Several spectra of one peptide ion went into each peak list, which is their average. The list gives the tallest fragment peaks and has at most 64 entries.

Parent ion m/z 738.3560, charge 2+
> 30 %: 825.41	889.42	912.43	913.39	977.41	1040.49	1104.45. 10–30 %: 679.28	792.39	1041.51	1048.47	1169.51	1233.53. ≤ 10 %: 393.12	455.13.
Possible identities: {"ELEGASPLEIM[+15.9949]DR": "90%"}
Calculated monoisotopic mass: 1474.6974 Da
Backbone bonds with an ion: 5 of 12
Matched peaks: 889.42 [y_7], 1104.45 [y_10], 679.28 [y_5], 1169.51 [b_11-NH3], 1233.53 [y_11], 792.39 [y_6]

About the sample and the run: The sample was sourced from Zea mays. Fragmentation mode: HCD. Fragment tolerance: 0.5 m/z.